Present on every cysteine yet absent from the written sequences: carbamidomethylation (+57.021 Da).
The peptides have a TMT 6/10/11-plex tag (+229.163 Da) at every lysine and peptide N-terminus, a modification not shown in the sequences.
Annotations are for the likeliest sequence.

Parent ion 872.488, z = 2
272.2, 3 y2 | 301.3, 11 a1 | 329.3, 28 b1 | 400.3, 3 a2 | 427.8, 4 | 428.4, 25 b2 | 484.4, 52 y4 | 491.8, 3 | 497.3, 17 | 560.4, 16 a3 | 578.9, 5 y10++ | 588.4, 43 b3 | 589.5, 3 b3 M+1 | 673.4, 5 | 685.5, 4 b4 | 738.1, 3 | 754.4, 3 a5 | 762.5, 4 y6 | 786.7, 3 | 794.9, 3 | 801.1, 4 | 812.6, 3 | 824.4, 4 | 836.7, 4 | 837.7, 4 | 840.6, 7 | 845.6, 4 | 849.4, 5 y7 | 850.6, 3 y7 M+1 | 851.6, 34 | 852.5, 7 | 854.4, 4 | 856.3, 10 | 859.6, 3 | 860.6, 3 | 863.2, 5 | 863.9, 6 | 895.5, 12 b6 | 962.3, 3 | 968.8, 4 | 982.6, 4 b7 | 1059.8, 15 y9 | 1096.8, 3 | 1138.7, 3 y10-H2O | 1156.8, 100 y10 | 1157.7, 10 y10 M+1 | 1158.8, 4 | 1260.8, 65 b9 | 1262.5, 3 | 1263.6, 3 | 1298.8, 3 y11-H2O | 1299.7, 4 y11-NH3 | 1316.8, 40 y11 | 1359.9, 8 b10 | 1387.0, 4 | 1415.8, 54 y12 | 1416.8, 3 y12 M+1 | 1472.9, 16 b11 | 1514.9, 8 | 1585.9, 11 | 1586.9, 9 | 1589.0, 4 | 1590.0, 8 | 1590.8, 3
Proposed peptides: {"VVCPPISYDVLPR": "secure, 99%"}
Modifications: only the fixed ones | Explained intensity: 73% | Bonds covered: 9 of 12 | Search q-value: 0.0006 | Organism: Paratrimastix pyriformis | Precursor neutral mass: 1742.961 Da | Termini: one end was not made by the enzyme | Order taken from the database: P5-I6, Y8-D9, P12-R13

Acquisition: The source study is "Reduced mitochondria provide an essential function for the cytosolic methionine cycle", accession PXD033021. The sample under study is from Paratrimastix pyriformis. The sample: material: cells; tmt channels: differential centrifugation subcellular fractions (LOPIT). The proteins had been digested by trypsin. Fragmentation by CID; spectra measured on Orbitrap Fusion. Expect fragment mass errors of up to 0.5 m/z.